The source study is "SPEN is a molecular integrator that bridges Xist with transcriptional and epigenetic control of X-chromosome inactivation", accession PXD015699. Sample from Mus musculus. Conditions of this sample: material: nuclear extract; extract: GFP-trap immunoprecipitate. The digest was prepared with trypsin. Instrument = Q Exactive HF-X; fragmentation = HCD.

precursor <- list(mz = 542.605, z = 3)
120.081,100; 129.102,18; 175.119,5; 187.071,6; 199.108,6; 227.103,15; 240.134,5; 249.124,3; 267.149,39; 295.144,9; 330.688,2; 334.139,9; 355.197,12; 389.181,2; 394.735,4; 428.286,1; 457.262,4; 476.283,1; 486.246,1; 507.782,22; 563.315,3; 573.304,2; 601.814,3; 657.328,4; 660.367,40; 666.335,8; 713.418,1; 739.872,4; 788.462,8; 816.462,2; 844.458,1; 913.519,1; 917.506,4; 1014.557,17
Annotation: 120.081 is imm F; 660.367 is y6; 267.149 is a2; 507.782 is y9^2+; 1014.557 is y9; 227.103 is int PE; 355.197 is int PEK; 334.139 is int FEG; 295.144 is b2; 666.335 is y12^2+; 788.462 is y7; 187.071 is int EG; 199.108 is int PE-28; 175.119 is y1; 394.735 is y7^2+; 657.328 is y12-18^2+; 739.872 is y13^2+; 917.506 is y8; 601.814 is y11^2+; 563.315 is y5; 330.688 is y6^2+; 573.304 is y10^2+; 476.283 is y4
Likeliest peptide: FFEGMPEKPSTTVR (99%)
Chemical formula: C73H112N18O22S
Monoisotopic mass: 1624.7919 Da
Bonds covered: 11 of 13
Source protein: DNA mismatch repair protein Msh2 (Msh2, P43247)
Position in protein: 22-35
Protein's organism: Mus musculus
Residues whose order the peaks leave open: T11-V13